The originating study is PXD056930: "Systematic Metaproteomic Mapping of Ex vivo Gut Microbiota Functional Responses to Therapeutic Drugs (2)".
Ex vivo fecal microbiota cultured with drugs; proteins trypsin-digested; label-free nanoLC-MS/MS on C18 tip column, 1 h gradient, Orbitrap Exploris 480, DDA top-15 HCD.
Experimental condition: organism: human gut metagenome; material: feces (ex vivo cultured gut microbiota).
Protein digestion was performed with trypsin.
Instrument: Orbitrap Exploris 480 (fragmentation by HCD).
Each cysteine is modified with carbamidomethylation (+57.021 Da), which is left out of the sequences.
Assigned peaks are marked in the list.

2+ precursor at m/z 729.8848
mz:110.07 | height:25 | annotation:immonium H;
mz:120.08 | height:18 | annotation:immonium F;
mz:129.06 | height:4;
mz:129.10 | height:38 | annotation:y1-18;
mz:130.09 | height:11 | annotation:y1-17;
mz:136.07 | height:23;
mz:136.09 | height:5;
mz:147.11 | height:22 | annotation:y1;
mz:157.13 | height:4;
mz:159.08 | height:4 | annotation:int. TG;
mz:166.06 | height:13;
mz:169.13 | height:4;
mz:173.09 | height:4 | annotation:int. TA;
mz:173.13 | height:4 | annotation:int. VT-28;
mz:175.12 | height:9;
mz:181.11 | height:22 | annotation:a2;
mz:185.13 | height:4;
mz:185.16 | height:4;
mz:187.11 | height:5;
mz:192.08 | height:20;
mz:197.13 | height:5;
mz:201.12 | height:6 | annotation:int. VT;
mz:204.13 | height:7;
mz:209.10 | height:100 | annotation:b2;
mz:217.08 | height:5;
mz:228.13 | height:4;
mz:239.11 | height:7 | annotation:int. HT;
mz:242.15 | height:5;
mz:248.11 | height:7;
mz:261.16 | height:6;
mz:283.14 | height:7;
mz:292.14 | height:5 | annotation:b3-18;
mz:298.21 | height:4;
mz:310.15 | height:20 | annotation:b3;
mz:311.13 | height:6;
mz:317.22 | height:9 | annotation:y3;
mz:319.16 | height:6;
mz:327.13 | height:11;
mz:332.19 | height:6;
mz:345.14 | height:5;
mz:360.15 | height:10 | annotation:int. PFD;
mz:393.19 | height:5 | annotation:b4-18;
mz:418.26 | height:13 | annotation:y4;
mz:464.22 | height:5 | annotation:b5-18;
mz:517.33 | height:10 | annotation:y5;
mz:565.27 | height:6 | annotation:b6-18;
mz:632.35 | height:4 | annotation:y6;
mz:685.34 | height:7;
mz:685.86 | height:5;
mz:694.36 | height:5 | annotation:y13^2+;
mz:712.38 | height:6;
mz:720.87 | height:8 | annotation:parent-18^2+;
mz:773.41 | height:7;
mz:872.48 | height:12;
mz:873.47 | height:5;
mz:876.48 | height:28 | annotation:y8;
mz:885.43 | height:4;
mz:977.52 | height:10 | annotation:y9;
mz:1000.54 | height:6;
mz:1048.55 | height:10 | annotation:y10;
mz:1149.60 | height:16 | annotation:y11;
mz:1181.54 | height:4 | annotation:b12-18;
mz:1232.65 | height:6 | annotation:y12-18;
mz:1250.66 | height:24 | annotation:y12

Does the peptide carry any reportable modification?
No, nothing to report.

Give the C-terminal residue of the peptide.
It is lysine (K).

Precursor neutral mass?
1457.755 Da, where the mass equals 2 times (m/z − 1.00728).

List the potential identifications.
1. AHTTATPFDVTGLK | 99%

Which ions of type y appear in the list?
y1, y3, y4, y5, y6, y8, y9, y10, y11, y12 and y13.

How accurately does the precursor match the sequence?
Calculated m/z: 729.8830; error: +2.5 ppm.